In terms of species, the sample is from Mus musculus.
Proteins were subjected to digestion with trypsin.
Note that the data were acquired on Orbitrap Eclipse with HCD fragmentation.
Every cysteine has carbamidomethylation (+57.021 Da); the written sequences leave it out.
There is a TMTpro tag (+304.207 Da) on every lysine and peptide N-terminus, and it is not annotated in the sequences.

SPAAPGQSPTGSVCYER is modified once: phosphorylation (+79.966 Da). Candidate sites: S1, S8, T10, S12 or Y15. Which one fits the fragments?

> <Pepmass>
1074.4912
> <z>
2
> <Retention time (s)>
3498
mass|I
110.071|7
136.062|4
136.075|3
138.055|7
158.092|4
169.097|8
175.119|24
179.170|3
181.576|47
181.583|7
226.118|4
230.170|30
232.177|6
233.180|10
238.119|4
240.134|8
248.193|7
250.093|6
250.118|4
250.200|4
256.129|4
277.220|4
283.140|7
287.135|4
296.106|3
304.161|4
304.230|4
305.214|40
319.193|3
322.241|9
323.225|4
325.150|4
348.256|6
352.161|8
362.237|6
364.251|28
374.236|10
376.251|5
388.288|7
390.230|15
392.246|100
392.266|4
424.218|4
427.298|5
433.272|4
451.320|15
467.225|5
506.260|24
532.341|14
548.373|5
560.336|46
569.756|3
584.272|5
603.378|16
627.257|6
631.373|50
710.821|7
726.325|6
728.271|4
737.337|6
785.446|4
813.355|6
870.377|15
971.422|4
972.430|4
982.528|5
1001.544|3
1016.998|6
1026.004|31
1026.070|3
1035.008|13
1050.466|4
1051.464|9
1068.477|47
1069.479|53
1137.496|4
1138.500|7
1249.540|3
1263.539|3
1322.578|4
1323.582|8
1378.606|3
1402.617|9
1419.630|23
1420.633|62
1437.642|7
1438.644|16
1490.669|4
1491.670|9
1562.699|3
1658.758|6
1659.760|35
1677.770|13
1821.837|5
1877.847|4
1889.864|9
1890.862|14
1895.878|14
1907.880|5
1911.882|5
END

The modification sits at S8, so the peptide is SPAAPGQS[Phospho]PTGSVCYER. The evidence from y8 at 971.422 and y9 at 1068.477 fits S8 and not T10. Putting the modification on S8 matches y6 at 813.355, y7 at 870.377 and y9 at 1068.477; putting it on S12 does not. With the modification on S8 there is a fit to b1 at 392.246, b3 at 560.336 and b4 at 631.373; with it on S1 there is not.

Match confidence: 0.99
Peak assignments:
136.08 imm Y
158.09 y1-NH3
175.12 y1
226.12 internal APG
238.12 internal PTG-H2O
240.13 internal PAA
256.13 internal PTG
283.14 internal PGQ
287.14 y2-NH3
304.16 y2
305.21 cleaved tag
364.25 a1
392.25 b1
467.23 y3
532.34 a3
560.34 b3
603.38 a4
627.26 y4
631.37 b4
726.33 y5
785.45 b6
813.36 y6
870.38 y7
971.42 y8
972.43 y8+i
982.53 b8-H3PO4
1050.47 y9-H2O
1068.48 y9
1069.48 y9+i
1137.50 y10-H3PO4
1322.58 y12-H3PO4
1419.63 y13-H3PO4
1490.67 y14-H3PO4
1658.76 y16-H3PO4